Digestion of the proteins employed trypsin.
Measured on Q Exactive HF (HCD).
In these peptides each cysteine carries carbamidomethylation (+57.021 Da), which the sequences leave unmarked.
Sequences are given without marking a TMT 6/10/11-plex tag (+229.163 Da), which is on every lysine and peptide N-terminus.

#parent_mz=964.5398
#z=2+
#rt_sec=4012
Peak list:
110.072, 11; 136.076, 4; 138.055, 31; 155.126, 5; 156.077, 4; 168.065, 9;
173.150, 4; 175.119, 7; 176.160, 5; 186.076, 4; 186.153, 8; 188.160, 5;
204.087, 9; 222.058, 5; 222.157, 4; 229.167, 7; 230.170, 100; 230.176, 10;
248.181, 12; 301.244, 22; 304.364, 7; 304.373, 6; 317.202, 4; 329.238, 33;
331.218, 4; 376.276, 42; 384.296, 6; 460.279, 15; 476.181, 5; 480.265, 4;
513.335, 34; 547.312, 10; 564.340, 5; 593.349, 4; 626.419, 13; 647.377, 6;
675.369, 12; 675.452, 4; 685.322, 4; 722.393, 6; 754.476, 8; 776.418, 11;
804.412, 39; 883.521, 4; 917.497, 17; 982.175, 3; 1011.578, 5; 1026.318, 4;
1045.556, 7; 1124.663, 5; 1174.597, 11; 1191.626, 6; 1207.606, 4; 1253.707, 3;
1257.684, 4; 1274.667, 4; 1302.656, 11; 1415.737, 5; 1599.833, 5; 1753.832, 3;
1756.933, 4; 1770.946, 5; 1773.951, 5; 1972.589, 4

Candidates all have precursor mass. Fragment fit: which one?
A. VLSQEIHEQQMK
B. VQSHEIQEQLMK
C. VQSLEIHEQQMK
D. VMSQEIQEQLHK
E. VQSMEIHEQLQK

Answer: D (VMSQEIQEQLHK).

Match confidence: 99%
Peak annotations: immonium H at 110.072; intact tag at 230.170; a1 at 301.244; b1 at 329.238; y1 at 376.276; b2 at 460.279; MSQE internal at 476.181; y2 at 513.335; b3 at 547.312; y3 at 626.419; a4 at 647.377; b4 at 675.369; y4 at 754.476; a5 at 776.418; b5 at 804.412; y5 at 883.521; b6 at 917.497; y6 at 1011.578; b7 at 1045.556; y7 at 1124.663; b8 at 1174.597; y8 at 1253.707; a9 at 1274.667; b9 at 1302.656; b10 at 1415.737; y11 at 1599.833